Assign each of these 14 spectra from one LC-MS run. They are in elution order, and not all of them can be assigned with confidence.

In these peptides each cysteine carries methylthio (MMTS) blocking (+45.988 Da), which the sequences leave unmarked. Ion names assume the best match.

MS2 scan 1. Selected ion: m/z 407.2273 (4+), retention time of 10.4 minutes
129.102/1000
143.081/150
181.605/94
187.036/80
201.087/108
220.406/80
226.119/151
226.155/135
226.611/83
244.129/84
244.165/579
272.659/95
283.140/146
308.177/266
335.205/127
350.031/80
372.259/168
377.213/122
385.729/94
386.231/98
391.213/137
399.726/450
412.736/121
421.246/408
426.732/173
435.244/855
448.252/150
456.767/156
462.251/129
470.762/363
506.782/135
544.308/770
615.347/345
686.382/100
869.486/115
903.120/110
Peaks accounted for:
| m/z | ion |
|---|---|
| 244.165 | y2 |
| 372.259 | y3 |
| 544.308 | y5 |
| 272.659 | y5++ |
| 615.347 | y6 |
| 308.177 | y6++ |
| 686.382 | y7 |
| 399.726 | b7++ |
| 869.486 | b8 |
| 435.244 | b8++ |
| 470.762 | b9++ |
| 129.102 | y1-H2O |
| 226.155 | y2-H2O |
| 391.213 | b7-NH3++ |
| 426.732 | b8-NH3++ |
| 462.251 | b9-NH3++ |
| 143.081 | int AA |
| 201.087 | int AE |
| 244.129 | int DK |
Putative peptide: KK[Methyl]QQAEAAAAAGDKPK (0.65); else K[Methyl]KQQAEAAAAAGDKPK (0.15); else KKQQAE[Methyl]AAAAAGDKPK (0.10)
Same sequence; the site is what is uncertain.

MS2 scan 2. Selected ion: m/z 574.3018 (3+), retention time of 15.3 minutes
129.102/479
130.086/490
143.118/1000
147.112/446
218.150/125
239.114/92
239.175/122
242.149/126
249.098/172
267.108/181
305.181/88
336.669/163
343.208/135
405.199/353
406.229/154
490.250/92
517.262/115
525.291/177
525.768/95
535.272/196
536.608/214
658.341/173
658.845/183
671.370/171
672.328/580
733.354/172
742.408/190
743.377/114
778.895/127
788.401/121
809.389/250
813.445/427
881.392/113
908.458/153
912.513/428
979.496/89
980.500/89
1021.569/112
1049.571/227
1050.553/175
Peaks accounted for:
| m/z | ion |
|---|---|
| 147.112 | y1 |
| 218.150 | y2 |
| 305.181 | y3 |
| 406.229 | y4 |
| 535.272 | y5 |
| 672.328 | y6 |
| 336.669 | y6++ |
| 809.389 | y7 |
| 405.199 | y7++ |
| 908.458 | y8 |
| 979.496 | y9 |
| 490.250 | y9++ |
| 525.768 | y10++ |
| 733.354 | y14++ |
| 536.608 | y15+++ |
| 671.370 | b6 |
| 742.408 | b7 |
| 813.445 | b8 |
| 912.513 | b9 |
| 1049.571 | b10 |
| 525.291 | b10++ |
| 658.341 | b12++ |
| 129.102 | y1-H2O |
| 130.086 | y1-NH3 |
| 517.262 | y5-H2O |
| 239.175 | b2-NH3 |
| 743.377 | b14-H2O++ |
| 778.895 | b15-H2O++ |
| 239.114 | int HE-CO |
| 242.149 | int AAV |
| 249.098 | int HE-H2O |
| 267.108 | int HE |
| 658.845 | b12++ 13C |
| 980.500 | y9 13C |
Putative peptide: LK[Methyl]ASQEAAVHHETSAK (0.85); else none of these (0.15)
Formula: C73H121N23O25
Intensity explained: 81%
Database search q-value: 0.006
Stretches of unproven order: A3-E6

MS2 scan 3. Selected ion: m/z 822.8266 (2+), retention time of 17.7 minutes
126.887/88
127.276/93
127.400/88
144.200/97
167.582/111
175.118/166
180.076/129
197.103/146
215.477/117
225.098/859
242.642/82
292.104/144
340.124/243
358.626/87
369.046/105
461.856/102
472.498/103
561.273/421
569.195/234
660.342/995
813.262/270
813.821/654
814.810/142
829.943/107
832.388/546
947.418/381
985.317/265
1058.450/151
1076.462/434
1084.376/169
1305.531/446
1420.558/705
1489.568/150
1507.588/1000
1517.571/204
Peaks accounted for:
| m/z | ion |
|---|---|
| 175.118 | y1 |
| 561.273 | y5 |
| 660.342 | y6 |
| 832.388 | y8 |
| 947.418 | y9 |
| 1076.462 | y10 |
| 1305.531 | y12 |
| 1420.558 | y13 |
| 1507.588 | y14 |
| 225.098 | b2 |
| 340.124 | b3 |
| 569.195 | b5 |
| 813.262 | b7 |
| 985.317 | b9 |
| 1084.376 | b10 |
| 1058.450 | y10-H2O |
| 1489.568 | y14-H2O |
| 197.103 | a2 |
| 813.821 | precursor-H2O++ |
Putative peptide: HSDNDEN[Deamidated]GDVGNQSR (0.99)
Formula: C61H93N23O31
Intensity explained: 82%
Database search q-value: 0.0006
Stretches of unproven order: N4-D5, G8-D9, G11-S14

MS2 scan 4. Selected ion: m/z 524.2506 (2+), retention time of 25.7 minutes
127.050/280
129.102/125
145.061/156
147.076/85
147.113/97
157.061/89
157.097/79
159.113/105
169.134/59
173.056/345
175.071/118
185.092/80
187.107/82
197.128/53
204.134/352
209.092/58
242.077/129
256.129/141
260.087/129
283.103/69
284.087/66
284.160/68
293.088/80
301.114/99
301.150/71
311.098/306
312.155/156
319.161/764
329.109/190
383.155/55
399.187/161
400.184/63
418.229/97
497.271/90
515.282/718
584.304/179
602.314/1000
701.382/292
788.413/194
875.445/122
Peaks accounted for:
| m/z | ion |
|---|---|
| 147.113 | y1 |
| 204.134 | y2 |
| 319.161 | y3 |
| 418.229 | y4 |
| 515.282 | y5 |
| 602.314 | y6 |
| 701.382 | y7 |
| 788.413 | y8 |
| 875.445 | y9 |
| 173.056 | b2 |
| 260.087 | b3 |
| 129.102 | y1-H2O |
| 187.107 | y2-NH3 |
| 301.150 | y3-H2O |
| 584.304 | y6-H2O |
| 242.077 | b3-H2O |
| 329.109 | b4-H2O |
| 145.061 | a2 |
| 147.076 | int SS-CO |
| 157.061 | int SS-H2O |
| 157.097 | int SP-CO |
| 169.134 | int PV-CO |
| 175.071 | int SS |
| 185.092 | int SP |
| 197.128 | int PV |
| 284.160 | int VSP |
| 312.155 | int PVN[Deamidated] |
| 399.187 | int SPVN[Deamidated] |
Putative peptide: GDSSVSPVN[Deamidated]GK (0.99)
Formula: C42H70N12O19
Intensity explained: 81%
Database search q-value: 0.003
Stretches of unproven order: G1-D2

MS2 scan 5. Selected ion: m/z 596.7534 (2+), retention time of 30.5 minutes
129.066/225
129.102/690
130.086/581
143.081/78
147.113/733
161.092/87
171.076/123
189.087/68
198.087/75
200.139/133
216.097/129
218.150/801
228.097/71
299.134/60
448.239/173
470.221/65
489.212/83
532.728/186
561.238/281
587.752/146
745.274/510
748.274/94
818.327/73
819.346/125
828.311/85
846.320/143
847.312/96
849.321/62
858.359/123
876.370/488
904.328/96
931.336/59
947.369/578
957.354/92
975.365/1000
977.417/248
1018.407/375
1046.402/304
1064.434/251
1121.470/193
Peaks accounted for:
| m/z | ion |
|---|---|
| 147.113 | y1 |
| 218.150 | y2 |
| 448.239 | y4 |
| 819.346 | y7 |
| 876.370 | y8 |
| 977.417 | y9 |
| 489.212 | y9++ |
| 532.728 | y10++ |
| 1121.470 | y11 |
| 561.238 | y11++ |
| 129.066 | b2 |
| 216.097 | b3 |
| 745.274 | b8 |
| 846.320 | b9 |
| 975.365 | b10 |
| 1046.402 | b11 |
| 129.102 | y1-H2O |
| 130.086 | y1-NH3 |
| 200.139 | y2-H2O |
| 858.359 | y8-H2O |
| 198.087 | b3-H2O |
| 299.134 | b4-H2O |
| 828.311 | b9-H2O |
| 957.354 | b10-H2O |
| 818.327 | a9 |
| 947.369 | a10 |
| 1018.407 | a11 |
| 587.752 | precursor-H2O++ |
| 161.092 | int ST-CO |
| 171.076 | int ST-H2O |
| 189.087 | int ST |
Putative peptide: AGSTGSFDTEAK + a sodium ion in place of a proton (+21.982 Da) (site open) (0.90)

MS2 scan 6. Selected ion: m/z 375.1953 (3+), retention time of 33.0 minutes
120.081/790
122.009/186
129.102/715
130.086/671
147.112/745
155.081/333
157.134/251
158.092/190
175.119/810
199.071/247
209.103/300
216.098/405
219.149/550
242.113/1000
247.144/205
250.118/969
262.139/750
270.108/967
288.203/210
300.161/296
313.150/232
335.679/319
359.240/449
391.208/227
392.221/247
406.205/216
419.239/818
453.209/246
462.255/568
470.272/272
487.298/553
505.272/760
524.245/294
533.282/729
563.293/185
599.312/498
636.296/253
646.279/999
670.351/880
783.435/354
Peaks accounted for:
| m/z | ion |
|---|---|
| 147.112 | y1 |
| 262.139 | y2 |
| 462.255 | y4 |
| 599.312 | y5 |
| 300.161 | y5++ |
| 670.351 | y6 |
| 335.679 | y6++ |
| 783.435 | y7 |
| 392.221 | y7++ |
| 270.108 | b3 |
| 129.102 | y1-H2O |
| 130.086 | y1-NH3 |
| 242.113 | a3 |
| 453.209 | int HSLD |
Putative peptide: ADT[Dehydrated]AIAHSLDK (0.60); else AD[Dehydrated]TAIAHSLDK (0.30); else none of these (0.10)
Same sequence; the site is what is uncertain.

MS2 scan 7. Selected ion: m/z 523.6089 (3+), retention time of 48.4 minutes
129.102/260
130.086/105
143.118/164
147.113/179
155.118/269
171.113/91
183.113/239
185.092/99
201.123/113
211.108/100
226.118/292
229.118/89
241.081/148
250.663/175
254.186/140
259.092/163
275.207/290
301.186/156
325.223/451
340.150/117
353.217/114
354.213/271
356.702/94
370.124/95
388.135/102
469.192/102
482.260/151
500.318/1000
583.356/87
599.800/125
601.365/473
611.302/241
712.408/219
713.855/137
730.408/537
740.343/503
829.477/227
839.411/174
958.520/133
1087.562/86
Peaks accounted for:
| m/z | ion |
|---|---|
| 147.113 | y1 |
| 275.207 | y2 |
| 500.318 | y4 |
| 250.663 | y4++ |
| 601.365 | y5 |
| 301.186 | y5++ |
| 730.408 | y6 |
| 829.477 | y7 |
| 958.520 | y8 |
| 1087.562 | y9 |
| 599.800 | y10++ |
| 171.113 | b2 |
| 482.260 | b5 |
| 611.302 | b6 |
| 740.343 | b7 |
| 839.411 | b8 |
| 129.102 | y1-H2O |
| 130.086 | y1-NH3 |
| 583.356 | y5-H2O |
| 356.702 | y6-H2O++ |
| 353.217 | b4-H2O |
| 143.118 | a2 |
| 183.113 | int SI-H2O |
| 201.123 | int SI |
| 211.108 | int EV-H2O |
| 226.118 | int PQ |
| 229.118 | int EV |
| 241.081 | int E[Dehydrated]E |
| 259.092 | int EE |
| 354.213 | int PQK |
| 370.124 | int E[Dehydrated]EE |
| 469.192 | int E[Dehydrated]EEV |
Putative peptide: AVSIE[Dehydrated]EEVETPQKK (0.80); else AVS[Dehydrated]IEEEVETPQKK (0.05); else none of these (0.15)
Same sequence; the site is what is uncertain.

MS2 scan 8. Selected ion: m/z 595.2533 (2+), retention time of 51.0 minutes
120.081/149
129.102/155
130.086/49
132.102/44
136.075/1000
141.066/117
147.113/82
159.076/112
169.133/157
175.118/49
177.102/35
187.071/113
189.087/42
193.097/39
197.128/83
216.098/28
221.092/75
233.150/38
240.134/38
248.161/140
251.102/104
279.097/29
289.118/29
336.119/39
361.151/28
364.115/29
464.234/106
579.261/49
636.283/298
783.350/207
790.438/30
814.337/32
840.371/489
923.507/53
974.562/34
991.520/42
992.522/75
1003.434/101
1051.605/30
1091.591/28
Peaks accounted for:
| m/z | ion |
|---|---|
| 147.113 | y1 |
| 248.161 | y2 |
| 464.234 | y4 |
| 579.261 | y5 |
| 636.283 | y6 |
| 783.350 | y7 |
| 840.371 | y8 |
| 1003.434 | y9 |
| 187.071 | b2 |
| 129.102 | y1-H2O |
| 130.086 | y1-NH3 |
| 159.076 | a2 |
| 193.097 | int YG-CO |
| 221.092 | int YG |
| 251.102 | int DY-CO |
| 279.097 | int DY |
| 336.119 | int DYG |
| 120.081 | imm(F) |
| 136.075 | imm(Y) |
Putative peptide: ADYGFGDSETK (0.99)
Formula: C51H72N12O21
Intensity explained: 76%
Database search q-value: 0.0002
Stretches of unproven order: A1-D2, S8-E9

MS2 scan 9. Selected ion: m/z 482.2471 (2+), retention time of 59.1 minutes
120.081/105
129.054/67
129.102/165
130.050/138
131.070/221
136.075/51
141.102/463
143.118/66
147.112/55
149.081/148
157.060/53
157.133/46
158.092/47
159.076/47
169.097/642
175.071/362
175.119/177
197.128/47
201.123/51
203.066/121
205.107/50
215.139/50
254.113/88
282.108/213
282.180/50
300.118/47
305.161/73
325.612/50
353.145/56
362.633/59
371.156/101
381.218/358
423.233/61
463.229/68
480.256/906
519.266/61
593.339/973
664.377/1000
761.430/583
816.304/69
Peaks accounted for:
| m/z | ion |
|---|---|
| 175.119 | y1 |
| 423.233 | y3 |
| 480.256 | y4 |
| 593.339 | y5 |
| 664.377 | y6 |
| 761.430 | y7 |
| 381.218 | y7++ |
| 203.066 | b2 |
| 300.118 | b3 |
| 371.156 | b4 |
| 158.092 | y1-NH3 |
| 305.161 | y2-NH3 |
| 463.229 | y4-NH3 |
| 282.108 | b3-H2O |
| 353.145 | b4-H2O |
| 175.071 | a2 |
| 141.102 | int PA-CO |
| 159.076 | int GT |
| 169.097 | int PA |
| 282.180 | int PAI |
| 120.081 | imm(F) |
Putative peptide: DSPAIGTFR (0.99)
Formula: C42H66N12O14
Intensity explained: 81%
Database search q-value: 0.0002
Stretches of unproven order: D1-S2, T7-F8

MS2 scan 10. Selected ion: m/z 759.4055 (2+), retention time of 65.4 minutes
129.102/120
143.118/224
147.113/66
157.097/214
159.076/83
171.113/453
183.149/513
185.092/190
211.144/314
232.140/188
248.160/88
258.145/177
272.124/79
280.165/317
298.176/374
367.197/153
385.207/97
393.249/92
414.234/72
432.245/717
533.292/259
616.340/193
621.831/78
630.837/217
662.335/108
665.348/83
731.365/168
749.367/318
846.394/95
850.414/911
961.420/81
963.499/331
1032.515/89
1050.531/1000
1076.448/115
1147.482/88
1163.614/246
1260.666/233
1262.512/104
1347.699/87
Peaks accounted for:
| m/z | ion |
|---|---|
| 147.113 | y1 |
| 248.160 | y2 |
| 432.245 | y4 |
| 533.292 | y5 |
| 662.335 | y6 |
| 749.367 | y7 |
| 850.414 | y8 |
| 963.499 | y9 |
| 1050.531 | y10 |
| 1163.614 | y11 |
| 1260.666 | y12 |
| 630.837 | y12++ |
| 1347.699 | y13 |
| 171.113 | b2 |
| 258.145 | b3 |
| 129.102 | y1-H2O |
| 414.234 | y4-H2O |
| 1032.515 | y10-H2O |
| 621.831 | y12-H2O++ |
| 665.348 | y13-H2O++ |
| 143.118 | a2 |
| 157.097 | int SP-CO |
| 159.076 | int AS |
| 183.149 | int PL-CO |
| 185.092 | int SP |
| 211.144 | int PL |
| 280.165 | int SPL-H2O |
| 298.176 | int SPL |
| 385.207 | int SPLS |
Putative peptide: VASPLSITSETPSTK (0.99)
Formula: C65H112N16O25
Intensity explained: 85%
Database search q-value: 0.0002
Stretches of unproven order: V1-A2, P12-S13

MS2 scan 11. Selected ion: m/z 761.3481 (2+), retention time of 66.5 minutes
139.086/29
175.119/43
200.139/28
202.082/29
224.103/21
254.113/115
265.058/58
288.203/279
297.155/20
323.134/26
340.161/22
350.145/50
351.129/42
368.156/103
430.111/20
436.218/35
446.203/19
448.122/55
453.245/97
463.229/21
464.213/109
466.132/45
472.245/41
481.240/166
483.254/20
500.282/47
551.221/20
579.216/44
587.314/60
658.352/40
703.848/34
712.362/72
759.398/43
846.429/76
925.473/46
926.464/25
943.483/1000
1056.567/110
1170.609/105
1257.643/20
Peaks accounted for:
| m/z | ion |
|---|---|
| 175.119 | y1 |
| 288.203 | y2 |
| 500.282 | y4 |
| 587.314 | y5 |
| 658.352 | y6 |
| 759.398 | y7 |
| 846.429 | y8 |
| 943.483 | y9 |
| 472.245 | y9++ |
| 1056.567 | y10 |
| 1170.609 | y11 |
| 1257.643 | y12 |
| 265.058 | b2 |
| 466.132 | b4 |
| 579.216 | b5 |
| 483.254 | y4-NH3 |
| 925.473 | y9-H2O |
| 926.464 | y9-NH3 |
| 254.113 | b3-H3PO4 |
| 368.156 | b4-H3PO4 |
| 448.122 | b4-H2O |
| 481.240 | b5-H3PO4 |
| 551.221 | a5 |
| 712.362 | precursor-H3PO4++ |
| 202.082 | int SN |
Putative peptide: S[Phospho]PSNLPSTASPDLR (0.95)
Formula: C60H101N18O26P
Intensity explained: 82%
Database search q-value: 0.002
Stretches of unproven order: S1-P2, P11-D12

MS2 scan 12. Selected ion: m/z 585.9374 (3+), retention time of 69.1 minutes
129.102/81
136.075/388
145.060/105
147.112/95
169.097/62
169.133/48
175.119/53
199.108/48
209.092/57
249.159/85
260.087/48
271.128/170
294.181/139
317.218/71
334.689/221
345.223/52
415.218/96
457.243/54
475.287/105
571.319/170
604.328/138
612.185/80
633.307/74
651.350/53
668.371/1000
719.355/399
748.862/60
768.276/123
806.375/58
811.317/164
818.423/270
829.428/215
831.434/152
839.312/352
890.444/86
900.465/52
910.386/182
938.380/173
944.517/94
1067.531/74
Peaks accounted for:
| m/z | ion |
|---|---|
| 147.112 | y1 |
| 317.218 | y3 |
| 475.287 | y5 |
| 604.328 | y6 |
| 719.355 | y7 |
| 818.423 | y8 |
| 748.862 | y15++ |
| 806.375 | y16++ |
| 145.060 | b2 |
| 260.087 | b3 |
| 612.185 | b6 |
| 768.276 | b8 |
| 839.312 | b9 |
| 938.380 | b10 |
| 129.102 | y1-H2O |
| 900.465 | y9-NH3 |
| 811.317 | a9 |
| 910.386 | a10 |
Putative peptide: SGDSDQVGAVVDEGTGLK and a sodium ion in place of a proton (+21.982 Da), position not fixed by the fragments (0.90)

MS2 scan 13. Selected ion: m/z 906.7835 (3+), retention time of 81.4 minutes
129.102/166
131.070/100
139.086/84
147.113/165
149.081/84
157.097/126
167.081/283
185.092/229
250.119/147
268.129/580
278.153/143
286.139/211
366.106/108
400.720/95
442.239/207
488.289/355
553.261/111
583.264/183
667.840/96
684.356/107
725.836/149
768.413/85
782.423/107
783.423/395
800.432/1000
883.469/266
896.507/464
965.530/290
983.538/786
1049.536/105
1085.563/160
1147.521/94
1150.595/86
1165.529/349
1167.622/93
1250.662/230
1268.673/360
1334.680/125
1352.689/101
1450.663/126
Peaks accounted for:
| m/z | ion |
|---|---|
| 147.113 | y1 |
| 278.153 | y2 |
| 488.289 | y4 |
| 800.432 | y8 |
| 400.720 | y8++ |
| 1165.529 | y11 |
| 583.264 | y11++ |
| 1450.663 | y14 |
| 725.836 | y14++ |
| 684.356 | b6 |
| 783.423 | b7 |
| 896.507 | b8 |
| 983.538 | b9 |
| 1167.622 | b11 |
| 1268.673 | b12 |
| 129.102 | y1-H2O |
| 782.423 | y8-H2O |
| 883.469 | y9-H3PO4 |
| 442.239 | y9-H3PO4++ |
| 1147.521 | y11-H2O |
| 1352.689 | y14-H3PO4 |
| 965.530 | b9-H2O |
| 1150.595 | b11-NH3 |
| 1250.662 | b12-H2O |
| 157.097 | int SP-CO |
| 167.081 | int SP-H2O |
| 185.092 | int SP |
| 268.129 | int PST-H2O |
| 286.139 | int PST |
| 366.106 | int PST[Phospho] |
Putative peptide: KPVEETVLSPSTPSTPST[Phospho]PGGTPLMK (0.85); else none of these (0.15)
Formula: C115H193N28O43PS
Intensity explained: 88%
Stretches of unproven order: K1-T6, P10-S11, P13-T15, P16-T18, P19-T22, P23-L24

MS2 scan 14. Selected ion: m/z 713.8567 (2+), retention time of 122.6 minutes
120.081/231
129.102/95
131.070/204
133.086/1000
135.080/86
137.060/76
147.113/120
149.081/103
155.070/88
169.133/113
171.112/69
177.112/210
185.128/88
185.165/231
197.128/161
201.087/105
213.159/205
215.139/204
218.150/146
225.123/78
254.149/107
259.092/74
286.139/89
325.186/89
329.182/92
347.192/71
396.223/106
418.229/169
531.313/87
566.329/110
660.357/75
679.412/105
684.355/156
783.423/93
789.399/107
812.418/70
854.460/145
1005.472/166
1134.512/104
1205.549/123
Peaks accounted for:
| m/z | ion |
|---|---|
| 147.113 | y1 |
| 812.418 | y6 |
| 129.102 | y1-H2O |
| 225.123 | b2-H2O |
| 215.139 | a2 |
| 120.081 | imm(F) |
Putative peptide: ELGDSLEEFLFK (0.60); else none of these (0.40)

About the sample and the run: Derived from Marchantia polymorpha. Cleaved with trypsin. Recorded with HCD fragmentation (instrument: Orbitrap Exploris 480).